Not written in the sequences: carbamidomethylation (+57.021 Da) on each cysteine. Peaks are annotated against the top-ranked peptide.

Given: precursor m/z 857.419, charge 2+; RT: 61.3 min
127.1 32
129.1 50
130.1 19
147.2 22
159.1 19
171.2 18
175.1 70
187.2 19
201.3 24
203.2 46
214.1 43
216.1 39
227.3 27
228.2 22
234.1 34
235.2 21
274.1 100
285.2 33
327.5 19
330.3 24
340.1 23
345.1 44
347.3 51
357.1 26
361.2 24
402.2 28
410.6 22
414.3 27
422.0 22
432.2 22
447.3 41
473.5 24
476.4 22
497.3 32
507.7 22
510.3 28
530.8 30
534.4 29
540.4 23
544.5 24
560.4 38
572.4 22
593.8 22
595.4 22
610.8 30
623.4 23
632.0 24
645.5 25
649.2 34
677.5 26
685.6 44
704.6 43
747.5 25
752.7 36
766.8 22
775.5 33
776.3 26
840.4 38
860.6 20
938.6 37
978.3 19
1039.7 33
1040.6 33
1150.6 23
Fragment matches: [(147.2, "y1"), (234.1, "y2"), (347.3, "y3"), (560.4, "y5"), (775.5, "y7"), (938.6, "y8"), (1039.7, "y9"), (685.6, "y12++"), (203.2, "b2"), (274.1, "b3"), (345.1, "b4"), (129.1, "y1-H2O"), (330.3, "y3-NH3"), (1150.6, "y10-NH3"), (175.1, "a2")]
Leading candidate: AMAAAMQTYSQNVLSK, 99%
Share of listed intensity explained: 33% | Backbone bonds with an ion: 10 of 15 | Neutral mass: 1712.823 Da | Order not shown by the fragments: A1-M2, A5-Q7, S10-Q11, N12-V13

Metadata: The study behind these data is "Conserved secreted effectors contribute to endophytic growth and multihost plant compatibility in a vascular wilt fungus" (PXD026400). Source species: Fusarium oxysporum f. sp. lycopersici 4287. Experimental condition: strain: 4287; extract: secreted proteins, 3 kDa cutoff concentrate, in-gel trypsin digest. The digest was prepared with trypsin. The spectra were recorded on LTQ Orbitrap Elite. Fragment m/z values are accurate only to about 0.5.